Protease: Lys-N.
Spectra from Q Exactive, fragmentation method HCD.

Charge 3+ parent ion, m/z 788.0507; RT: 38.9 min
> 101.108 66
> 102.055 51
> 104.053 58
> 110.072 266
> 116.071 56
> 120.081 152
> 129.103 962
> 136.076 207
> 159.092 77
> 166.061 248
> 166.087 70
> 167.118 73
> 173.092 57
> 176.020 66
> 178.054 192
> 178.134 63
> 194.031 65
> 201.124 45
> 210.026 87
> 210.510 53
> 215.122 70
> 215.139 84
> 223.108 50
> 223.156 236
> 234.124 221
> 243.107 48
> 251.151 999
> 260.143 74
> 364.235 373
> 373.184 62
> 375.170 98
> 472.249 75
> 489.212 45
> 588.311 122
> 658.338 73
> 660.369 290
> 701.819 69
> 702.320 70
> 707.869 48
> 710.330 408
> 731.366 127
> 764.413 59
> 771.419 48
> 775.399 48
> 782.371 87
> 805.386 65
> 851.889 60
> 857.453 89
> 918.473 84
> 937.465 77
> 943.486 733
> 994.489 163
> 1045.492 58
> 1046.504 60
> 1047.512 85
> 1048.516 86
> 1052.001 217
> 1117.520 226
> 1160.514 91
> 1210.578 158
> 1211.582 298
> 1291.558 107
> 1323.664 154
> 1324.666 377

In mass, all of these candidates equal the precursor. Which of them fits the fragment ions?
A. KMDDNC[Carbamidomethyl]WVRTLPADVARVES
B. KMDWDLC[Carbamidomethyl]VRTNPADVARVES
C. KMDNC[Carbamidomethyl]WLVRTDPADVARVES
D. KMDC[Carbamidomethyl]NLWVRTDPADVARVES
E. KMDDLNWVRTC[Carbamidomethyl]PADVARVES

It's C: KMDNC[Carbamidomethyl]WLVRTDPADVARVES. Matching b and y ions: 11 for A, 11 for B, 17 for C, 14 for D and 11 for E.

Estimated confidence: 0.99
Ions assigned: a1 101.108, E immonium 102.055, M immonium 104.053, W immonium 159.092, b2 260.143, int. RTD 373.184, b3 375.170, y9 2+ 472.249, b4 489.212, y12 2+ 658.338, y6 660.369, b11-NH3 2+ 701.819, b11-NH3 2+ isotope 702.320, y13 2+ 707.869, b11 2+ 710.330, y14 2+ 764.413, y7 775.399, precursor-NH3 3+ 782.371, b14 2+ 851.889, y15 2+ 857.453, y16 2+ 937.465, y9 943.486, y17 2+ 994.489, y18 2+ 1052.001, y19 2+ 1117.520